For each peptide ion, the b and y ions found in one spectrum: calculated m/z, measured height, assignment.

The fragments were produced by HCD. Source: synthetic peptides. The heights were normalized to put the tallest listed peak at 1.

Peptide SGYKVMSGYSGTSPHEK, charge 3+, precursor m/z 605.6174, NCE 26
-----
145.061[0.03] b2
147.113[0.07] y1
207.111[0.37] y3++
276.155[0.09] y2
299.153[0.02] y5++
308.124[0.06] b3
349.677[0.06] y6++
377.184[0.02] b7++
378.188[0.14] y7++
405.694[0.04] b8++
413.214[0.15] y3
421.704[0.53] y8++
436.219[0.03] b4
487.226[0.10] b9++
503.235[0.16] y9++
510.267[0.32] y4
530.742[0.20] b10++
531.746[0.08] y10++
535.287[0.09] b5
559.253[0.02] b11++
575.262[0.07] y11++
597.299[0.36] y5
609.777[0.06] b12++
666.328[0.21] b6
690.317[0.06] y13++
698.347[0.36] y6
753.360[0.13] b7
754.364[0.15] y14++
755.368[0.91] y7
770.348[0.11] b15++
810.381[0.86] b8
834.870[0.10] b16++
835.896[0.07] y15++
842.400[1.00] y8
973.445[0.46] b9
1060.477[0.07] b10
1062.485[0.02] y10
1117.498[0.03] b11
-----

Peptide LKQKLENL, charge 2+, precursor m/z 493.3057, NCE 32
-----
132.102[0.13] y1
242.186[0.46] b2
246.145[0.25] y2
370.245[0.54] b3
427.758[0.26] b7++
436.764[0.82] y7++
498.340[0.13] b4
611.424[0.13] b5
616.366[0.43] y5
740.466[0.24] b6
744.425[1.00] y6
854.509[0.17] b7
872.520[0.33] y7
-----

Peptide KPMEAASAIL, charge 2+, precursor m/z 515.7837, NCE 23
-----
132.102[0.26] y1
245.186[0.13] y2
316.223[0.04] y3
358.176[0.01] b7++
393.694[0.13] b8++
450.236[0.10] b9++
628.312[0.02] b6
715.344[0.07] b7
786.381[1.00] b8
899.466[0.51] b9
-----

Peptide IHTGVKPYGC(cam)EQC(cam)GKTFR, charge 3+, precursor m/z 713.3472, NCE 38
-----
175.119[0.39] y1
251.150[1.00] b2
322.187[0.12] y2
352.198[0.15] b3
423.235[0.16] y3
551.330[0.10] y4
608.352[0.28] y5
751.829[0.38] y12++
768.382[0.34] y6
815.877[0.14] y13++
896.441[0.26] y7
944.446[0.18] y16++
1025.483[0.13] y8
1185.514[0.15] y9
1242.535[0.31] y10
1405.599[0.18] y11
1502.651[0.71] y12
-----